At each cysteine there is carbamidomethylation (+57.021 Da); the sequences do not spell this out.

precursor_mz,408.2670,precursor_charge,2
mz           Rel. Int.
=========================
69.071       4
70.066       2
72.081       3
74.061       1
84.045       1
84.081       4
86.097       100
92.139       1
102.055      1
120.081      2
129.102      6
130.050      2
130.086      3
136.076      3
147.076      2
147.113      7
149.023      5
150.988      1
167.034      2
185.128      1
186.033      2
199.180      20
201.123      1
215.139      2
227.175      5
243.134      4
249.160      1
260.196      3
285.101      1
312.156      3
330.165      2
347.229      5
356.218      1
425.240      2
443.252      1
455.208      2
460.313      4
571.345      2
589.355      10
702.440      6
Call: ILELSLK
Match confidence: uncertain, 50%
Also possible: LLELSLK (uncertain, 50%)
Neutral mass: 814.519 Da
Fragment assignments, taking the likeliest candidate: 147.113: y1; 260.196: y2; 347.229: y3; 460.313: y4; 589.355: y5; 702.440: y6; 227.175: b2; 356.218: b3; 129.102: y1-H2O; 130.086: y1-NH3; 571.345: y5-H2O; 199.180: a2; 201.123: internal-LS; 215.139: internal-LE-CO; 243.134: internal-LE; 312.156: internal-ELS-H2O; 330.165: internal-ELS; 443.252: internal-LELS; 84.045: E-H2O immonium; 84.081: K-NH3 immonium; 86.097: L/I immonium; 102.055: E immonium

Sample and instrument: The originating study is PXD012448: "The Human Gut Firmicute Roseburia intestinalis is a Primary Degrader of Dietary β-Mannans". Sample species: Roseburia intestinalis L1-82. Sample conditions: strain: L1-82; genome: PRJNA30005; medium: YCFA with 0.5% acetylated galactoglucomannan; time: mid-exponential phase. The proteins had been digested by trypsin. The spectra come from Q Exactive, and fragmentation was by HCD.